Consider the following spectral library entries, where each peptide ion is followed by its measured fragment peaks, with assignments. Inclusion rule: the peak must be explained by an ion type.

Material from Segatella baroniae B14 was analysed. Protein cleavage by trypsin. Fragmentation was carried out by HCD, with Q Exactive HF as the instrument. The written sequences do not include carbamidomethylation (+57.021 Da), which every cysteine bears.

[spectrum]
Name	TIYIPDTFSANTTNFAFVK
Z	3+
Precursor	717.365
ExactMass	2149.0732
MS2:
m/z=185.093 | ab=8 | ion=PD-CO internal;
m/z=187.144 | ab=100 | ion=a2;
m/z=213.087 | ab=18 | ion=PD internal;
m/z=215.139 | ab=49 | ion=b2;
m/z=216.098 | ab=4 | ion=NT internal;
m/z=217.080 | ab=3 | ion=DT internal;
m/z=246.182 | ab=8 | ion=y2;
m/z=249.160 | ab=26 | ion=IY-CO internal;
m/z=262.120 | ab=3 | ion=NF internal;
m/z=277.154 | ab=6 | ion=IY internal;
m/z=296.123 | ab=13 | ion=PDT-H2O internal;
m/z=314.135 | ab=28 | ion=PDT internal;
m/z=378.202 | ab=40 | ion=b3;
m/z=393.249 | ab=16 | ion=y3;
m/z=434.204 | ab=4 | ion=TNFA internal;
m/z=461.204 | ab=7 | ion=PDTF internal;
m/z=463.295 | ab=4 | ion=a4;
m/z=464.287 | ab=14 | ion=y4;
m/z=491.284 | ab=5 | ion=b4;
m/z=611.352 | ab=11 | ion=y5;
m/z=619.273 | ab=4 | ion=PDTFSA internal;
m/z=725.397 | ab=20 | ion=y6;
m/z=821.403 | ab=7 | ion=y15-H2O^2+;
m/z=821.897 | ab=9 | ion=y15-NH3^2+;
m/z=826.448 | ab=27 | ion=y7;
m/z=830.404 | ab=4 | ion=y15^2+;
m/z=878.422 | ab=4 | ion=y16-NH3^2+;
m/z=927.495 | ab=21 | ion=y8;
m/z=1023.524 | ab=8 | ion=y9-H2O;
m/z=1024.521 | ab=10 | ion=y9-NH3;
m/z=1041.540 | ab=28 | ion=y9;
m/z=1094.568 | ab=5 | ion=y10-H2O;
m/z=1095.553 | ab=8 | ion=y10-NH3;
m/z=1112.577 | ab=13 | ion=y10;
m/z=1181.595 | ab=11 | ion=y11-H2O;
m/z=1182.588 | ab=16 | ion=y11-NH3;
m/z=1199.610 | ab=18 | ion=y11;
m/z=1329.658 | ab=6 | ion=y12-NH3;
m/z=1346.658 | ab=7 | ion=y12;
m/z=1447.733 | ab=4 | ion=y13;
m/z=1642.770 | ab=4 | ion=y15-NH3;
m/z=1659.787 | ab=5 | ion=y15
Reliability: 0.99

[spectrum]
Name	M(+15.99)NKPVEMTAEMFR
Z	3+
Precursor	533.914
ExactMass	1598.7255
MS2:
m/z=120.081 | ab=32 | ion=imm(F);
m/z=145.097 | ab=12 | ion=TA-CO internal;
m/z=158.092 | ab=8 | ion=y1-NH3;
m/z=169.133 | ab=17 | ion=PV-CO internal;
m/z=173.092 | ab=13 | ion=TA internal;
m/z=175.118 | ab=33 | ion=y1;
m/z=197.128 | ab=9 | ion=PV internal;
m/z=201.087 | ab=8 | ion=AE internal;
m/z=233.095 | ab=9 | ion=MT internal;
m/z=262.086 | ab=11 | ion=b2;
m/z=305.160 | ab=18 | ion=y2-NH3;
m/z=322.187 | ab=18 | ion=y2;
m/z=326.172 | ab=23 | ion=PVE internal;
m/z=373.152 | ab=6 | ion=b3-NH3;
m/z=390.181 | ab=8 | ion=b3;
m/z=436.198 | ab=7 | ion=y3-NH3;
m/z=453.227 | ab=56 | ion=y3;
m/z=457.213 | ab=6 | ion=PVEM internal;
m/z=564.260 | ab=11 | ion=y4-H2O;
m/z=582.270 | ab=83 | ion=y4;
m/z=586.301 | ab=13 | ion=b5;
m/z=651.349 | ab=8 | ion=b6-CH4SO;
m/z=653.307 | ab=100 | ion=y5;
m/z=715.343 | ab=33 | ion=b6;
m/z=736.343 | ab=6 | ion=y6-H2O;
m/z=754.354 | ab=84 | ion=y6;
m/z=846.383 | ab=8 | ion=b7;
m/z=867.387 | ab=9 | ion=y7-H2O;
m/z=885.394 | ab=27 | ion=y7;
m/z=996.424 | ab=8 | ion=y8-H2O;
m/z=1014.440 | ab=7 | ion=y8
Reliability: 0.99

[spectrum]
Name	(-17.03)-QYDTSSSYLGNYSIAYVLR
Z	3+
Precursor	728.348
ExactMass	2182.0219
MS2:
m/z=171.076 | ab=9 | ion=TS-H2O internal;
m/z=175.118 | ab=16 | ion=y1;
m/z=185.165 | ab=5 | ion=VL-CO internal;
m/z=189.088 | ab=10 | ion=TS internal;
m/z=213.160 | ab=6 | ion=VL internal;
m/z=217.082 | ab=7 | ion=DT internal;
m/z=223.107 | ab=12 | ion=SY-CO internal;
m/z=247.108 | ab=32 | ion=a2;
m/z=251.103 | ab=11 | ion=SY internal;
m/z=271.175 | ab=6 | ion=y2-NH3;
m/z=275.102 | ab=24 | ion=b2;
m/z=288.203 | ab=9 | ion=y2;
m/z=387.270 | ab=14 | ion=y3;
m/z=390.132 | ab=20 | ion=b3;
m/z=473.167 | ab=9 | ion=b4-H2O;
m/z=491.176 | ab=33 | ion=b4;
m/z=550.335 | ab=45 | ion=y4;
m/z=560.199 | ab=33 | ion=b5-H2O;
m/z=578.208 | ab=10 | ion=b5;
m/z=621.372 | ab=100 | ion=y5;
m/z=734.256 | ab=4 | ion=b7-H2O;
m/z=734.456 | ab=49 | ion=y6;
m/z=821.489 | ab=89 | ion=y7;
m/z=897.321 | ab=7 | ion=b8-H2O;
m/z=966.534 | ab=5 | ion=y8-H2O;
m/z=984.552 | ab=31 | ion=y8;
m/z=1098.583 | ab=12 | ion=y9;
m/z=1138.588 | ab=12 | ion=y10-NH3;
m/z=1155.618 | ab=66 | ion=y10;
m/z=1268.707 | ab=19 | ion=y11
Reliability: 0.99

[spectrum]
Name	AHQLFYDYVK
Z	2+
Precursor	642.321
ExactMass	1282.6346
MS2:
m/z=101.071 | ab=14 | ion=imm(Q);
m/z=110.071 | ab=32 | ion=imm(H);
m/z=120.081 | ab=100 | ion=imm(F);
m/z=129.102 | ab=74 | ion=y1-H2O;
m/z=130.086 | ab=37 | ion=y1-NH3;
m/z=136.076 | ab=64 | ion=imm(Y);
m/z=147.113 | ab=58 | ion=y1;
m/z=181.109 | ab=24 | ion=a2;
m/z=209.103 | ab=87 | ion=b2;
m/z=337.160 | ab=30 | ion=b3;
m/z=606.805 | ab=13 | ion=y9^2+;
m/z=834.401 | ab=15 | ion=y6;
m/z=875.405 | ab=16 | ion=b7;
m/z=947.485 | ab=18 | ion=y7;
m/z=1058.524 | ab=19 | ion=y8-NH3
Reliability: 0.99

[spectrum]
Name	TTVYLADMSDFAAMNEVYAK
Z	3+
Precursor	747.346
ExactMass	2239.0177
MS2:
m/z=175.107 | ab=8 | ion=a2;
m/z=185.092 | ab=32 | ion=b2-H2O;
m/z=200.139 | ab=8 | ion=y2-H2O;
m/z=201.123 | ab=7 | ion=y2-NH3;
m/z=203.102 | ab=17 | ion=b2;
m/z=218.150 | ab=20 | ion=y2;
m/z=219.079 | ab=10 | ion=MS internal;
m/z=235.108 | ab=11 | ion=YA internal;
m/z=235.144 | ab=12 | ion=VY-CO internal;
m/z=244.092 | ab=16 | ion=NE internal;
m/z=246.090 | ab=8 | ion=MN internal;
m/z=247.074 | ab=7 | ion=DM internal;
m/z=249.160 | ab=19 | ion=YL-CO internal;
m/z=263.138 | ab=16 | ion=VY internal;
m/z=277.154 | ab=16 | ion=YL internal;
m/z=284.160 | ab=45 | ion=b3-H2O;
m/z=300.156 | ab=11 | ion=LAD internal;
m/z=302.172 | ab=11 | ion=b3;
m/z=343.161 | ab=25 | ion=NEV internal;
m/z=350.135 | ab=7 | ion=SDF internal;
m/z=375.132 | ab=13 | ion=MNE internal;
m/z=376.221 | ab=8 | ion=VYL internal;
m/z=381.213 | ab=61 | ion=y3;
m/z=437.239 | ab=8 | ion=a4;
m/z=463.219 | ab=18 | ion=YLAD internal;
m/z=465.233 | ab=18 | ion=b4;
m/z=474.199 | ab=11 | ion=MNEV internal;
m/z=480.282 | ab=31 | ion=y4;
m/z=609.332 | ab=16 | ion=y5;
m/z=631.352 | ab=9 | ion=b6-H2O;
m/z=706.347 | ab=10 | ion=y6-NH3;
m/z=723.367 | ab=67 | ion=y6;
m/z=764.382 | ab=28 | ion=b7;
m/z=854.408 | ab=74 | ion=y7;
m/z=877.409 | ab=12 | ion=b8-H2O;
m/z=895.412 | ab=10 | ion=b8;
m/z=925.444 | ab=100 | ion=y8;
m/z=996.482 | ab=58 | ion=y9;
m/z=1079.470 | ab=9 | ion=b10-H2O;
m/z=1097.481 | ab=18 | ion=b10;
m/z=1143.551 | ab=19 | ion=y10;
m/z=1258.571 | ab=11 | ion=y11;
m/z=1345.602 | ab=10 | ion=y12
Reliability: 0.99

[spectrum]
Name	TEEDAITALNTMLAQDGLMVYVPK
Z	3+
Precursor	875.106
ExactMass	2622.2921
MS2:
m/z=203.102 | ab=25 | ion=a2;
m/z=231.096 | ab=31 | ion=b2;
m/z=244.166 | ab=100 | ion=y2;
m/z=263.138 | ab=16 | ion=VY internal;
m/z=343.234 | ab=25 | ion=y3;
m/z=506.295 | ab=18 | ion=y4;
m/z=528.188 | ab=24 | ion=b5-H2O;
m/z=546.208 | ab=18 | ion=b5;
m/z=605.364 | ab=21 | ion=y5;
m/z=659.287 | ab=21 | ion=b6;
m/z=831.368 | ab=32 | ion=b8;
m/z=906.508 | ab=32 | ion=y8;
m/z=944.442 | ab=19 | ion=b9;
m/z=1021.524 | ab=42 | ion=y9;
m/z=1149.599 | ab=30 | ion=y10;
m/z=1159.550 | ab=17 | ion=b11;
m/z=1220.619 | ab=41 | ion=y11;
m/z=1333.703 | ab=32 | ion=y12
Reliability: 0.99